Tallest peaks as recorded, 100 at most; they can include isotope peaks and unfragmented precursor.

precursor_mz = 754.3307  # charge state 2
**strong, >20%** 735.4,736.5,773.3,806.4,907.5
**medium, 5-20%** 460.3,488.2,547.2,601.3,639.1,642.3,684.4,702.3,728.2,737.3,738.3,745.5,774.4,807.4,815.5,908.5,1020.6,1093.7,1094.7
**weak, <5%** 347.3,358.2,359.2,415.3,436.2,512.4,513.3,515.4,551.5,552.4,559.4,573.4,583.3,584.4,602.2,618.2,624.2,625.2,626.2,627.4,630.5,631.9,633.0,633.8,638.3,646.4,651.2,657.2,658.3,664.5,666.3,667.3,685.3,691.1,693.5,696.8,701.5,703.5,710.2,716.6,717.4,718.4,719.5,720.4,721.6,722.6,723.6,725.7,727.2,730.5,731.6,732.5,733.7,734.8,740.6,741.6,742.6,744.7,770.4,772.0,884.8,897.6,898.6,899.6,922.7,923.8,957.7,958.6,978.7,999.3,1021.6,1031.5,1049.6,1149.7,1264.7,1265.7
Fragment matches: 436.2 = y3 +FNR, 638.3 = y5 +SD, 735.4 = y6 +P, 806.4 = y7 +A, 907.5 = y8 +T, 1020.6 = y9 +L, 1264.7 = y11 +DE, 488.2 = b4, 601.3 = b5 +L, 702.3 = b6 +T, 773.3 = b7 +A, 583.3 = b5-18, 684.4 = b6-18, 460.3 = a4, 573.4 = a5, 745.5 = precursor-18^2+, 602.2 = b5 isotope, 703.5 = b6 isotope, 736.5 = y6 isotope, 774.4 = b7 isotope, 807.4 = y7 isotope, 908.5 = y8 isotope, 1021.6 = y9 isotope, 1265.7 = y11 isotope
Possible sequences:
1) DQDELTAPSDFNR, 99%
Chemical formula: C62H94N18O26; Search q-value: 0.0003; Organism: Chlamydomonas reinhardtii; Neutral mass: 1506.647 Da

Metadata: Species of origin: Chlamydomonas reinhardtii. Sample conditions: run type: fraction series; strain: UTEX 2337 (cell wall-less); material: whole cells; extract: nuclear extract (CelLytic PN kit); method: size exclusion fractionation (BioSep-SEC-s4000), Orbitrap Fusion; fraction: 34. The peptides come from proteins digested with trypsin. Fragment tolerance: 0.5 m/z.